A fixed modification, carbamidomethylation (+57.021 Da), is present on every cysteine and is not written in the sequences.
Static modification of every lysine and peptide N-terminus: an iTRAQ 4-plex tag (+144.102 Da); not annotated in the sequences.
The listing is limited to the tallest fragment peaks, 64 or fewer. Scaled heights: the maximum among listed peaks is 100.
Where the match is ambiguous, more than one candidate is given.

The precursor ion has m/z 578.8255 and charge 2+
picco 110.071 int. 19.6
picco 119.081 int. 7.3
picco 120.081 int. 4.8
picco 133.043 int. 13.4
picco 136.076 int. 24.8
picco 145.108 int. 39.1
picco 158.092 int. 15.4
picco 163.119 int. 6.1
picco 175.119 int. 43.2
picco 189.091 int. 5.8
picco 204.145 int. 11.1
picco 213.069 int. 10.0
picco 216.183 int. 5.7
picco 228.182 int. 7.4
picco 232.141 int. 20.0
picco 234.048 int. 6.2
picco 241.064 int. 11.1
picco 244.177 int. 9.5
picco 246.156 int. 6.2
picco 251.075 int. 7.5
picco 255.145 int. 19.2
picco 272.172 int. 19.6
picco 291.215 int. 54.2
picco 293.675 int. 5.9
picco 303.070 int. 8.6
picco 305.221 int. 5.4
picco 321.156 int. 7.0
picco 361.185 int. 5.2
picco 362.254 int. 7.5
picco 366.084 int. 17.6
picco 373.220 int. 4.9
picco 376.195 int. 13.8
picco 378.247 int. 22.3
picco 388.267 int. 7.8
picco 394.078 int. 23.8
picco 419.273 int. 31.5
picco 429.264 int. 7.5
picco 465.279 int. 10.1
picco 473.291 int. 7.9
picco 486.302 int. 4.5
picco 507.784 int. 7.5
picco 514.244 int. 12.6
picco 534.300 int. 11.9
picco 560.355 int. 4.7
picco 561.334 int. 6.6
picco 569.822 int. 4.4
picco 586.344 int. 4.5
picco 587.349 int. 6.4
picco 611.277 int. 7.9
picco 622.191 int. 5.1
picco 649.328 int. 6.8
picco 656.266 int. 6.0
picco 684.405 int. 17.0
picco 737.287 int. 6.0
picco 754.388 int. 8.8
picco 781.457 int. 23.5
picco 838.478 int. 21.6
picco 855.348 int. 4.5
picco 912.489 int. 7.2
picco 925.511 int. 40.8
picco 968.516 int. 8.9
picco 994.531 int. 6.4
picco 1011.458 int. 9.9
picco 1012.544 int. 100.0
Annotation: {"y1": 175.12, "y2": 272.17, "y4": 486.30, "y5": 587.35, "y6": 684.41, "y7": 781.46, "y8": 838.48, "y9": 925.51, "b1": 232.14, "b3": 376.20, "y1-NH3": 158.09, "y2-NH3": 255.15, "b7-H2O": 754.39, "a1": 204.15, "precursor-H2O(2+)": 569.82, "whole tag": 145.11}
Putative peptide: SSGPPTTIPR (prob. 99%)
Modified residues: only the fixed ones; Chemical formula: C47[13C]3H85N14[15N]O16; Precursor error: -0.5 ppm; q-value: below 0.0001; Species: Mus musculus; Precursor neutral mass: 1155.636 Da; Residues the ladder does not order: T7-I8

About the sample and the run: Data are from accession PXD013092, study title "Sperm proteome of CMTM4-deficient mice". The sample comes from Mus musculus. The sample: material: sperm; itraq mix: Cmtm4 knockout and wild type. The digest was prepared with trypsin. Acquisition instrument: Q Exactive.